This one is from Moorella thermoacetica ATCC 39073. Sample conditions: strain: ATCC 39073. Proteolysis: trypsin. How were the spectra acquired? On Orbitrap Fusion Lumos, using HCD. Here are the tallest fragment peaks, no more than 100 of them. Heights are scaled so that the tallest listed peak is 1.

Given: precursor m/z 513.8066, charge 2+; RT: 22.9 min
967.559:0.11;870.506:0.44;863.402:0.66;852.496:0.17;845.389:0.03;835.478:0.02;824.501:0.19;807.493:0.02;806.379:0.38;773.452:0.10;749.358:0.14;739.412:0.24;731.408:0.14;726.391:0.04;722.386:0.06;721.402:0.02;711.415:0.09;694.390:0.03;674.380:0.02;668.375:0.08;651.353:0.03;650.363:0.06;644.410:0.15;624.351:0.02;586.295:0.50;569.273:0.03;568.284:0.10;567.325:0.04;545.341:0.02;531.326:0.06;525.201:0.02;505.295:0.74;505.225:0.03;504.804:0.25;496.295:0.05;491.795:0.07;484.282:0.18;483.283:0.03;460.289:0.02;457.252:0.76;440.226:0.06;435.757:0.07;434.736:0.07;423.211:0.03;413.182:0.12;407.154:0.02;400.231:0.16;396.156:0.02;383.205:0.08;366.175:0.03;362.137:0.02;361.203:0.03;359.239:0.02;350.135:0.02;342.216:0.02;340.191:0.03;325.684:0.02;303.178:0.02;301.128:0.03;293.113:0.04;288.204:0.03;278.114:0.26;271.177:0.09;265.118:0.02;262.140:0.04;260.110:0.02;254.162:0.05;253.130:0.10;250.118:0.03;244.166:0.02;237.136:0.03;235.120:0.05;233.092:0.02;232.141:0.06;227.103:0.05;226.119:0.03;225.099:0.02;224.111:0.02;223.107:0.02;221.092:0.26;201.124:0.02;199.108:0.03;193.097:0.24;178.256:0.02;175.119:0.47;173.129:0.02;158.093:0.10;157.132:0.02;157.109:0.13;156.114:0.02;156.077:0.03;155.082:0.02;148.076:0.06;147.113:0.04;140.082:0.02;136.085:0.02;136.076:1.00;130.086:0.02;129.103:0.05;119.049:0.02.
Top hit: RPELATALR
Assignment confidence: 0.99
Chemical formula: C44H79N15O13 | Monoisotopic mass: 1025.5982 Da | Intensity explained: 37% | Bond coverage: 8 of 8 | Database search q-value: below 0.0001 | Observed mass: 1025.599 Da | Order not shown by the fragments: none
Annotation: 157.11 = y1-H2O+; 158.09 = y1-NH3+; 175.12 = y1+; 237.14 = b2-NH3+; 254.16 = b2+; 271.18 = y2-NH3+; 288.20 = y2+; 325.68 = b6-H2O++; 342.22 = y3-NH3+; 359.24 = y3+; 361.20 = b7-H2O++; 366.18 = b3-NH3+; 383.21 = b3+; 435.76 = y8++; 460.29 = y4+; 504.80 = p-H2O++; 505.30 = p-NH3++; 531.33 = y5+; 567.33 = b5+; 644.41 = y6+; 650.36 = b6-H2O+; 651.35 = b6-NH3+; 668.38 = b6+; 711.42 = a7+; 721.40 = b7-H2O+; 722.39 = b7-NH3+; 739.41 = b7+; 773.45 = y7+; 824.50 = a8+; 852.50 = b8+; 870.51 = y8+
Likely co-fragmented peptide: YGGYEGPAGR [z=2] - 221.09 = b2+; 232.14 = y2+; 278.11 = b3+; 303.18 = y3+; 400.23 = y4+; 457.25 = y5+; 586.30 = y6+; 749.36 = y7+; 806.38 = y8+; 863.40 = y9+